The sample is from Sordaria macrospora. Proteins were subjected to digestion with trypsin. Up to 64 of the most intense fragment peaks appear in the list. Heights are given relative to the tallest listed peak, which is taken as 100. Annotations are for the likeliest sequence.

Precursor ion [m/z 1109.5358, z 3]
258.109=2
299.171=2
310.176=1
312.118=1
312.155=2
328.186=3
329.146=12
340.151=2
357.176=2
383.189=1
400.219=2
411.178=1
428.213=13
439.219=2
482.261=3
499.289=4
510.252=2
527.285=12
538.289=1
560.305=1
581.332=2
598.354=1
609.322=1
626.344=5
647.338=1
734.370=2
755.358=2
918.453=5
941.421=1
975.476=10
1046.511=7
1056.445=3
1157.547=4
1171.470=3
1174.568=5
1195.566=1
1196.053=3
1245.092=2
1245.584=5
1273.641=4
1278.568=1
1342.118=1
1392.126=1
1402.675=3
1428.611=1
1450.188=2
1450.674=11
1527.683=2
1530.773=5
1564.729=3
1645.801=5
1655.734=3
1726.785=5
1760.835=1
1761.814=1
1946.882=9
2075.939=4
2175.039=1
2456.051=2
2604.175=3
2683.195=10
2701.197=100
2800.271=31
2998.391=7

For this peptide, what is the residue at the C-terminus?
Lysine, K.

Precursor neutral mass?
The value is 3325.586 Da, the product of (m/z − 1.00728) and 3.

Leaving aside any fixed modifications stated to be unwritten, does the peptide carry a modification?
None to report.

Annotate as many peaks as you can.
internal-QE = 258.109, internal-VQA = 299.171, internal-EVV-H2O = 310.176, b3-NH3 = 312.118, internal-VPD = 312.155, internal-EVV = 328.186, b3 = 329.146, internal-QEV = 357.176, a4 = 400.219, b4 = 428.213, a5 = 499.289, b5-NH3 = 510.252, b5 = 527.285, y5 = 560.305, a6 = 598.354, b6-NH3 = 609.322, b6 = 626.344, y6 = 647.338, y7 = 734.370, y9 = 918.453, y10 = 975.476, y11 = 1046.511, y12-NH3 = 1157.547, y12 = 1174.568, y23^2 = 1195.566, b23-H2O^2 = 1196.053, y24^2 = 1245.092, y24^2+i = 1245.584, y13 = 1273.641, y26-H2O^2 = 1342.118, y27-NH3^2 = 1392.126, y14 = 1402.675, y28^2 = 1450.188, y15 = 1530.773, y16 = 1645.801, y17 = 1760.835, y19 = 1946.882, y20 = 2075.939, y21 = 2175.039, y25 = 2604.175, y26-H2O = 2683.195, y26 = 2701.197, y27 = 2800.271, y29 = 2998.391

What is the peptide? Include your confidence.
AQEVVVPDVSQVEGEDDKEVQAGPSSSGQEVK
Assignment confidence: confident

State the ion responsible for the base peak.
The peak at m/z 2701.197 belongs to y26, i.e. the last 26 residues (PDVSQVEGEDDKEVQAGPSSSGQEVK), charge 1+.

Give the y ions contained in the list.
y5, y6, y7, y9, y10, y11, y12, y13, y14, y15, y16, y17, y19, y20, y21, y23, y24, y25, y26, y27, y28 and y29.